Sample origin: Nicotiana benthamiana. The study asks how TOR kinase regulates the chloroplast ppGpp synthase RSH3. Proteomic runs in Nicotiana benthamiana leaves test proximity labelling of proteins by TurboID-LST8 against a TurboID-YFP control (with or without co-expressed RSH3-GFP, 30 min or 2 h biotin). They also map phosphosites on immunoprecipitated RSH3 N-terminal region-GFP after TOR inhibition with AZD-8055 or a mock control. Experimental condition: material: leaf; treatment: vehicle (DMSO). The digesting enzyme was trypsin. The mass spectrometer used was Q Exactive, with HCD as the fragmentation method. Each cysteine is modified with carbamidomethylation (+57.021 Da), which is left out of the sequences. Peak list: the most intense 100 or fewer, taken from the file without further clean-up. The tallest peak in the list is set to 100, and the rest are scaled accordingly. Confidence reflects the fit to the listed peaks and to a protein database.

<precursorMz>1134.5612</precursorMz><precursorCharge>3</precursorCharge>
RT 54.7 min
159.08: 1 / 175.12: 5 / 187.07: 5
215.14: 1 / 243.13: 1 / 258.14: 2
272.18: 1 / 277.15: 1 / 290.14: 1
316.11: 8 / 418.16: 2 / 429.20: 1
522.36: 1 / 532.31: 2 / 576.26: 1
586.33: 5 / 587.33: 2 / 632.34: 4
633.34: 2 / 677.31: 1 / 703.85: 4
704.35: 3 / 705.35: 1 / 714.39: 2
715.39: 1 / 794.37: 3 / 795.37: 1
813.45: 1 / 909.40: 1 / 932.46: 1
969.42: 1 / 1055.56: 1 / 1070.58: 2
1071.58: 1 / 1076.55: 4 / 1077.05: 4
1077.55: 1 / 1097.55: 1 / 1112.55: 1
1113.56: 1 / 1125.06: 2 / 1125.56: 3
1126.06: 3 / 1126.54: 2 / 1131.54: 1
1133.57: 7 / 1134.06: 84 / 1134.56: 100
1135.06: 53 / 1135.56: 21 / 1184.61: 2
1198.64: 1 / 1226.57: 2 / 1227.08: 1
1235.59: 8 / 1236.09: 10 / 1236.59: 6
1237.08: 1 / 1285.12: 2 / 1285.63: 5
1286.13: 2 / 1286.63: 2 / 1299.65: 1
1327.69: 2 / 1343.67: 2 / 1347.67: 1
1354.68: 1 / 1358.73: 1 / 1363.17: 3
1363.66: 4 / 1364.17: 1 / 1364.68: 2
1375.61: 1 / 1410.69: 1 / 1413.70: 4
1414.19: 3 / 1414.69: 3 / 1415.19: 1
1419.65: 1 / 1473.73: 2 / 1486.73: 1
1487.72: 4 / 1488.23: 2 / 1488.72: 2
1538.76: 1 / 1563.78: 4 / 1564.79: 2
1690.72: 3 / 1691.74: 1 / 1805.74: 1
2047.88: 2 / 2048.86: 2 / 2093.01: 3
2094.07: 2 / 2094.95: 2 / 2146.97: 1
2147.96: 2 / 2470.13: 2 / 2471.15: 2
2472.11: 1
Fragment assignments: 159.08 a2, 187.07 b2, 258.14 internal TGV, 316.11 b3, 429.20 b4, 576.26 b5, 677.31 b6, 932.46 b9, 1226.57 y24-H2O^2, 1227.08 y24-H2O^2 iso1, 1235.59 y24^2, 1236.09 y24^2 iso1, 1236.59 y24^2 iso2, 1237.08 y24^2 iso3, 1285.12 y25^2, 1285.63 y25^2 iso1, 1286.13 y25^2 iso2, 1286.63 y25^2 iso3, 1354.68 y27-NH3^2, 1363.17 y27^2, 1363.66 y27^2 iso1, 1364.17 y27^2 iso2, 1364.68 y27^2 iso3, 1413.70 y28^2, 1414.19 y28^2 iso1, 1414.69 y28^2 iso2, 1415.19 y28^2 iso3, 1690.72 y17, 1805.74 y18, 2047.88 y20, 2146.97 y21, 2147.96 y21 iso1, 2470.13 y24, 2471.15 y24 iso1
Ranked matches: {"GEELFTGVVPILVELDGDVNGHKFSVSGEGEGD": 0.90}
Modified residues: none; Theoretical neutral mass: 3400.6311 Da; Precursor error: +9.0 ppm; Intensity explained: 20%; Measured neutral mass: 3400.662 Da; Stretches of unproven order: G1-E2, G7-V8, P10-L12, E14-L15, G17-D33